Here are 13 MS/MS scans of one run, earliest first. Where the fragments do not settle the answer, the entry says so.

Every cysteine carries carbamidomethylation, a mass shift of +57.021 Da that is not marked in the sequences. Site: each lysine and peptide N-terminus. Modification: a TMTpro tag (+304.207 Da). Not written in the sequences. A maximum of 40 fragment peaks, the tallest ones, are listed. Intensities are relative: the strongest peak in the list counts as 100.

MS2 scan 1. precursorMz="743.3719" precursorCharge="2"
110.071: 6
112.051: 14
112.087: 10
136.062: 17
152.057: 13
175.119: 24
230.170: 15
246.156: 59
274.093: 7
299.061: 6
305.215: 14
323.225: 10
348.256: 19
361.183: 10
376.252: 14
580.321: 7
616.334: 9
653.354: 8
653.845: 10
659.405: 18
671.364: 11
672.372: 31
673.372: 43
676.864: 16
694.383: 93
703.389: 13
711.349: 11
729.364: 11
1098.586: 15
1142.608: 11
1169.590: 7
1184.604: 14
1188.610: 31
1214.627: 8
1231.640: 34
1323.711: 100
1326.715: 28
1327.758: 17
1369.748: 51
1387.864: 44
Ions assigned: {"y1 +R": 175.119, "y2 +A": 246.156, "y3 +D": 361.183, "y6 +PRD": 729.364, "b1 +A": 376.252, "y6-H2O": 711.349, "b4-H3PO4": 659.405, "b8-H3PO4": 1142.608, "a1": 348.256, "p-H3PO4^2": 694.383, "R-NH3 immonium": 112.087, "tag ion": 305.215}
Ranked matches:
* ALTS(ph)PRDDAR - highly likely
* ALT(ph)SPRDDAR - less likely

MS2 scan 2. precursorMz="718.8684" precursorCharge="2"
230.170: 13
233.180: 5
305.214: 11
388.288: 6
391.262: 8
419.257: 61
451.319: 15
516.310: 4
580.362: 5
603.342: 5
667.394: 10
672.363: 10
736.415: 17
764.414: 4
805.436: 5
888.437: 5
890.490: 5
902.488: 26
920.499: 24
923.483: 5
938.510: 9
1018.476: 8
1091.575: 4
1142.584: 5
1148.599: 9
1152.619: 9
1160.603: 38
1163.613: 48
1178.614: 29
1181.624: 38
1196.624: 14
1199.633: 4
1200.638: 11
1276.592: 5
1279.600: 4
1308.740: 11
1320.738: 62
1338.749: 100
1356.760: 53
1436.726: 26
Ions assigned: {"y1 +K": 451.319, "y2 +E": 580.362, "y3 +S": 667.394, "y6 +PSS(ph)": 1018.476, "b1 +N": 419.257, "b2 +P": 516.310, "b3 +S": 603.342, "y4-H3PO4": 736.415, "y6-H3PO4": 920.499, "b4-H3PO4": 672.363, "b6-H3PO4": 888.437, "a1": 391.262, "p": 1436.726, "tag ion": 305.214}
Ranked matches:
* NPSS(ph)SEK - highly likely

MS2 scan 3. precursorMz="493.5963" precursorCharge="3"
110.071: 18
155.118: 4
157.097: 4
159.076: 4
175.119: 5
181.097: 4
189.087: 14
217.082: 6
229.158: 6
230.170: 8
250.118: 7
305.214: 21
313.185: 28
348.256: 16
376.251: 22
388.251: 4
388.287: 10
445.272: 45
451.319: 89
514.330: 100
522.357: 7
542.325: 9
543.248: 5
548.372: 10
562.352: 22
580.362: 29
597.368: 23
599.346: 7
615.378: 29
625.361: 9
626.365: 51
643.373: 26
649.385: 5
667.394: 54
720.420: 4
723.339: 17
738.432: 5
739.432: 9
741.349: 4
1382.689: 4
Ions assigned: {"y1 +K": 451.319, "y2 +E": 580.362, "y3 +S": 667.394, "y4 +A": 738.432, "b1 +A": 376.251, "b2 +S(ph)": 543.248, "b4 +PT": 741.349, "y2-H2O": 562.352, "y3-H2O": 649.385, "y4-H2O": 720.420, "b2-H3PO4": 445.272, "b3-H3PO4": 542.325, "b4-H3PO4": 643.373, "b4-H2O": 723.339, "a1": 348.256, "AS internal": 159.076, "SE-CO internal": 189.087, "SE internal": 217.082, "tag ion": 305.214}
Ranked matches:
* AS(ph)PTASEK - almost certain

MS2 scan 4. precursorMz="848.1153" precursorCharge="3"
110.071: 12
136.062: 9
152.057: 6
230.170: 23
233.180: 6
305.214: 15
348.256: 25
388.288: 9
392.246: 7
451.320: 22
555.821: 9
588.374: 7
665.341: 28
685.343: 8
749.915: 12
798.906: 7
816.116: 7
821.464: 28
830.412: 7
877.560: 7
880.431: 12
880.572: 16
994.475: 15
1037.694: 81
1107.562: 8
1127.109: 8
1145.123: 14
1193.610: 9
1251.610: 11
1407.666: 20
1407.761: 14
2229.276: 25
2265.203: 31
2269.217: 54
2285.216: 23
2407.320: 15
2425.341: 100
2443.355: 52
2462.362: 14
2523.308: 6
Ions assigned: {"y1 +K": 451.320, "y4 +PGK": 1037.694, "b1 +S": 392.246, "b4 +TGD": 665.341, "b6 +SQ": 880.431, "b7 +N": 994.475, "b8 +L": 1107.562, "b10 +GS": 1251.610, "b12-H3PO4": 1407.666, "tag ion": 305.214}
Ranked matches:
* STGDSQNLGSSS(ph)PGKK - highly likely
* STGDSQNLGSS(ph)SPGKK - less likely

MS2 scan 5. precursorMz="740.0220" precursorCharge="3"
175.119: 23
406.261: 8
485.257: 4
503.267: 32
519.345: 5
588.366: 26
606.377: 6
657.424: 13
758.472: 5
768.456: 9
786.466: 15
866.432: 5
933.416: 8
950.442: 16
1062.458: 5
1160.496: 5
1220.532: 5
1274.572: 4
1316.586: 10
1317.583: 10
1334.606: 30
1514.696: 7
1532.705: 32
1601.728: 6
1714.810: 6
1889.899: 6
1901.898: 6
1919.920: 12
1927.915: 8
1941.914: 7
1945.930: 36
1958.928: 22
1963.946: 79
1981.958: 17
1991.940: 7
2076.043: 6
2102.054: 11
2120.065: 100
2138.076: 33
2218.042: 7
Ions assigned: {"y1 +R": 175.119, "y4 +GRD": 503.267, "y8": 950.442, "y12": 1334.606, "b1 +T": 406.261, "b2 +L": 519.345, "b3 +S": 606.377, "y4-H2O": 485.257, "y8-NH3": 933.416, "y9-NH3": 1062.458, "y11-NH3": 1220.532, "y12-H2O": 1316.586, "y12-NH3": 1317.583, "y14-H3PO4": 1514.696, "y15-H3PO4": 1601.728, "y16-H3PO4": 1714.810, "b3-H2O": 588.366, "b5-H3PO4": 786.466, "b5-H2O": 866.432, "p": 2218.042}
Ranked matches:
* TLSPT(ph)PSAEGFQDGRDR - about even
* TLS(ph)PTPSAEGFQDGRDR - less likely

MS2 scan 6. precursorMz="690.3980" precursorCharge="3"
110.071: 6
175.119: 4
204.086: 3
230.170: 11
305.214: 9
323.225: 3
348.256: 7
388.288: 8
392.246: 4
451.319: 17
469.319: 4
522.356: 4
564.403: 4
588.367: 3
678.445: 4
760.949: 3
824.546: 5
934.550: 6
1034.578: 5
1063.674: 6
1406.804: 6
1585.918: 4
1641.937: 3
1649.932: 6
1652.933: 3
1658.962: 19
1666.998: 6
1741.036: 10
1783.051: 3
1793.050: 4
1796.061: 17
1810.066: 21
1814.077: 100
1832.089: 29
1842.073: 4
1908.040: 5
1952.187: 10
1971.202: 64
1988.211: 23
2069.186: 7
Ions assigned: {"y1 +K": 451.319, "y2 +L": 564.403, "y3 +N": 678.445, "b1 +S": 392.246, "b2 +K": 824.546, "b3^2 +I": 469.319, "y7-H3PO4": 1034.578, "b5-H3PO4": 1063.674, "b9-H3PO4^2": 760.949, "p": 2069.186, "tag ion": 305.214}
Ranked matches:
* SKIGS(ph)TENLK - more likely than not
* SKIGST(ph)ENLK - less likely

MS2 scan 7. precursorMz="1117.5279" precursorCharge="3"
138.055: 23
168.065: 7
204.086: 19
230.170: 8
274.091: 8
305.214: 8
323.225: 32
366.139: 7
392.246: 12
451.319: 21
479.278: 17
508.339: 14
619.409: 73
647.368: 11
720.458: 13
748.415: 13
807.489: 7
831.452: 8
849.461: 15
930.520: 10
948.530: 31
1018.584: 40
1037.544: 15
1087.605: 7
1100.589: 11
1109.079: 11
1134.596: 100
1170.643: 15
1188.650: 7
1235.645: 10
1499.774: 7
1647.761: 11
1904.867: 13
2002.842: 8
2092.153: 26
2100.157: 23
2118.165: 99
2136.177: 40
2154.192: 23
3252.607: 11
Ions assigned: {"y1 +K": 451.319, "y2 +G": 508.339, "y7": 1037.544, "y8 +P": 1134.596, "y9 +T": 1235.645, "b16": 2002.842, "b13-H3PO4": 1647.761, "b16-H3PO4": 1904.867, "tag ion": 305.214}
Ranked matches:
* NS(ph)GANHYSSDSQLAEGITPPTSEDGK - less likely
* NSGANHYS(ph)SDSQLAEGITPPTSEDGK - less likely
* NSGANHYSS(ph)DSQLAEGITPPTSEDGK - less likely
* NSGANHYSSDS(ph)QLAEGITPPTSEDGK - less likely

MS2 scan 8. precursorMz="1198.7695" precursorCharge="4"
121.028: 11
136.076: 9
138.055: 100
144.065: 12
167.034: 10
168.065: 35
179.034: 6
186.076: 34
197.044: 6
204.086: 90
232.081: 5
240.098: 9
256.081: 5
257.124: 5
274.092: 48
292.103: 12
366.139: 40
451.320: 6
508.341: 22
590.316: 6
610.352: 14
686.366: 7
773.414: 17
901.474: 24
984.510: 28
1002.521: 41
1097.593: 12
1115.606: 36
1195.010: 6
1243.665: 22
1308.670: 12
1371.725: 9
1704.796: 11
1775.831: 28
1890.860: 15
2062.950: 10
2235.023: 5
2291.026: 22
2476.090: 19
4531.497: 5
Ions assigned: {"y1 +K": 451.320, "y2 +G": 508.341, "y8^2": 590.316, "y9 +E": 1308.670, "b3 +FTG": 610.352, "b4 +Y": 773.414, "b5 +Q": 901.474, "b6 +T": 1002.521, "b7 +I": 1115.606, "b8 +Q": 1243.665, "b9 +Q": 1371.725, "y20-H3PO4^2": 1195.010, "b6-H2O": 984.510, "b7-H2O": 1097.593, "Y immonium": 136.076}
Ranked matches:
* FTGYQTIQQQSSSETEGEGGNTADAS(ph)S(ph)EEEGDRVEDGK - less likely
* FTGYQTIQQQSSSETEGEGGNT(ph)ADASS(ph)EEEGDRVEDGK - less likely
* FTGYQTIQQQSSSETEGEGGNT(ph)ADAS(ph)SEEEGDRVEDGK - less likely

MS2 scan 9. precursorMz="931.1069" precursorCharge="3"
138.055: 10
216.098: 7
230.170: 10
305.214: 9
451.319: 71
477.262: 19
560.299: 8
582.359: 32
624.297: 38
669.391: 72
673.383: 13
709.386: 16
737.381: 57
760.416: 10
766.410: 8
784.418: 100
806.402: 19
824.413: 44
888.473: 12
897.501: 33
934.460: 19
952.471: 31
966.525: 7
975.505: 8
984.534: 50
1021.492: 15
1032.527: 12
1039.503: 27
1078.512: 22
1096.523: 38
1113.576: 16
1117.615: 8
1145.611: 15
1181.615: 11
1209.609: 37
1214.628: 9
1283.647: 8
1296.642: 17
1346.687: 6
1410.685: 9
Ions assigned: {"y1 +K": 451.319, "y2 +M": 582.359, "y3 +S": 669.391, "y4 +D": 784.418, "y5 +L": 897.501, "y6 +S": 984.534, "y7 +E": 1113.576, "y8 +T": 1214.628, "b2 +GD": 477.262, "b3 +M(ox)": 624.297, "b4 +I": 737.381, "b5 +S": 824.413, "b6 +Q": 952.471, "b7 +S": 1039.503, "b8 +G": 1096.523, "b9 +L": 1209.609, "b10 +S": 1296.642, "b11 +N": 1410.685, "y4-H2O": 766.410, "y6-H2O": 966.525, "y9-H3PO4": 1283.647, "b3-CH4SO": 560.299, "b4-CH4SO": 673.383, "b5-CH4SO": 760.416, "b5-H2O": 806.402, "b6-CH4SO": 888.473, "b6-H2O": 934.460, "b7-CH4SO": 975.505, "b7-H2O": 1021.492, "b8-CH4SO": 1032.527, "b8-H2O": 1078.512, "b9-CH4SO": 1145.611, "b11-CH4SO": 1346.687, "a4": 709.386, "a9": 1181.615, "SQ internal": 216.098, "tag ion": 305.214}
Ranked matches:
* GDM(ox)ISQSGLSNS(ph)TESLDSMK - highly likely
* GDM(ox)ISQSGLSNST(ph)ESLDSMK - less likely

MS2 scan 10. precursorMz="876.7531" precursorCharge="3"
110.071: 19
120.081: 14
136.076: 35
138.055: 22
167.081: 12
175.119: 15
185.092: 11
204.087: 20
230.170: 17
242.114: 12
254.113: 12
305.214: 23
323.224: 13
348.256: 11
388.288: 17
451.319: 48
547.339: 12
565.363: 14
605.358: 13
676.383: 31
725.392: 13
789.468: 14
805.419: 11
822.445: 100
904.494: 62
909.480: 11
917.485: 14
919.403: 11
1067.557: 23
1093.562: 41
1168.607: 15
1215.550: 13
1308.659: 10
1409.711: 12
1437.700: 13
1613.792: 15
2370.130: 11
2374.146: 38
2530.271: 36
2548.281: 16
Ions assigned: {"y1 +K": 451.319, "y2 +N": 565.363, "y3 +C": 725.392, "y4 +P": 822.445, "y5 +S": 909.480, "y7 +PS": 1093.562, "b2 +EI": 547.339, "b3 +E": 676.383, "b4 +I": 789.468, "b5 +D": 904.494, "b6 +Y": 1067.557, "b7 +T": 1168.607, "y4-NH3": 805.419, "b9-H3PO4": 1308.659, "b10-H3PO4": 1437.700, "PS-H2O internal": 167.081, "PS internal": 185.092, "Y immonium": 136.076, "tag ion": 305.214}
Ranked matches:
* EIEIDYTGT(ph)EPSSPCNK - highly likely
* EIEIDYT(ph)GTEPSSPCNK - less likely

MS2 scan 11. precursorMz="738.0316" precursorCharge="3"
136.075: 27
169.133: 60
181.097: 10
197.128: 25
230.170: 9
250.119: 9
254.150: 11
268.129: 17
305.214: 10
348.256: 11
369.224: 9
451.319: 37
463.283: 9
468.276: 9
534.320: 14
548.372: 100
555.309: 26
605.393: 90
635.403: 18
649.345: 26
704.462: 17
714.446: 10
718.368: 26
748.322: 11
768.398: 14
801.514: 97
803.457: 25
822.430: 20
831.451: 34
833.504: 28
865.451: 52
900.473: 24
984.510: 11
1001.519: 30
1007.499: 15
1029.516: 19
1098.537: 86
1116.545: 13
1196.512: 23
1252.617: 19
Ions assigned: {"y1 +K": 451.319, "y2 +P": 548.372, "y3 +G": 605.393, "y4 +V": 704.462, "y5 +P": 801.514, "b2 +SA": 463.283, "b3 +A": 534.320, "b4 +D": 649.345, "b5-H3PO4": 718.368, "b6-H3PO4": 831.451, "VP-CO internal": 169.133, "VP internal": 197.128, "PVG internal": 254.150, "tag ion": 305.214}
Ranked matches:
* SAADS(ph)ISES(ph)VPVGPK - about even
* SAADS(ph)IS(ph)ESVPVGPK - about even
* SAADSIS(ph)ES(ph)VPVGPK - less likely

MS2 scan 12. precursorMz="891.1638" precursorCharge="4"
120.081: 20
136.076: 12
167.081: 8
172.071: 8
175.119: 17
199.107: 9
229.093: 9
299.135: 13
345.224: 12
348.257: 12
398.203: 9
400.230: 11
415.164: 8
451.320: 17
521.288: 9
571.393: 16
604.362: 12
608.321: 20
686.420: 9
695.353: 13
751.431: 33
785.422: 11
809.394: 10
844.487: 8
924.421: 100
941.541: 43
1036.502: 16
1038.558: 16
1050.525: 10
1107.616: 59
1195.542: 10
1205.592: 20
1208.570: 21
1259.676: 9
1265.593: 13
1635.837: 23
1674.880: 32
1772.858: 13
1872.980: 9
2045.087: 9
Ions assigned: {"y1 +R": 175.119, "y3 +GL": 345.224, "y5 +LL": 571.393, "y6 +D": 686.420, "y8 +SA": 844.487, "y9 +P": 941.541, "y11 +PS(ph)": 1205.592, "b2 +DT": 521.288, "b3 +S": 608.321, "b4 +S": 695.353, "b5 +N": 809.394, "b6 +D": 924.421, "b9 +ING": 1208.570, "b10 +G": 1265.593, "y11-H3PO4": 1107.616, "y17-H3PO4": 1772.858, "NG internal": 172.071, "PT internal": 199.107, "NGG internal": 229.093, "PSN internal": 299.135, "PSNV internal": 398.203}
Ranked matches:
* DTSSNDINGGVEPTPSNVST(ph)PS(ph)PSADLLGLR - less likely
* DTSSNDINGGVEPTPS(ph)NVSTPS(ph)PSADLLGLR - less likely
* DTSSNDINGGVEPTPSNVS(ph)TPS(ph)PSADLLGLR - less likely
* DTSSNDINGGVEPT(ph)PSNVSTPS(ph)PSADLLGLR - less likely

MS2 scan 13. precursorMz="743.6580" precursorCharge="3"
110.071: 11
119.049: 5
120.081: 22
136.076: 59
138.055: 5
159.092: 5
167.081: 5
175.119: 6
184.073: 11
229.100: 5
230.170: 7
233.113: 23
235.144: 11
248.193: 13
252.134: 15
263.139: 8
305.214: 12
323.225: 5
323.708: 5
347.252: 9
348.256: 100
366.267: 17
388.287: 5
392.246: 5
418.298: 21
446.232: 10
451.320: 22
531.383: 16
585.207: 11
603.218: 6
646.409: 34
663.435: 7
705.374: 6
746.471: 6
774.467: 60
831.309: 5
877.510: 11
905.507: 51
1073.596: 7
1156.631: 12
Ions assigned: {"y2 +VD": 233.113, "b1 +I": 418.298, "b2 +L": 531.383, "b3 +D": 646.409, "b4 +Q": 774.467, "b5 +M": 905.507, "b7 +PA": 1073.596, "b8-H3PO4": 1156.631, "a4": 746.471, "a5": 877.510, "MP internal": 229.100, "YV-CO internal": 235.144, "YV internal": 263.139, "Y immonium": 136.076, "tag ion": 305.214}
Ranked matches:
* ILDQMPAT(ph)PSS(ph)PMYVD - more likely than not
* ILDQMPATPS(ph)S(ph)PMYVD - less likely
* ILDQMPAT(ph)PS(ph)SPMYVD - less likely

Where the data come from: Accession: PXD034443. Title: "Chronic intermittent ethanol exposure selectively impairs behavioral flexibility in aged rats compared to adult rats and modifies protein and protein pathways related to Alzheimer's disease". The sample is from Rattus norvegicus. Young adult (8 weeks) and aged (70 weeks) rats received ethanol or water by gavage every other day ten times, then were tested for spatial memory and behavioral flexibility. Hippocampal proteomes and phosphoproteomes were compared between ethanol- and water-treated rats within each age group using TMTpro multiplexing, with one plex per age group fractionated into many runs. Digested with trypsin. Mass spectrometer: Q Exactive HF.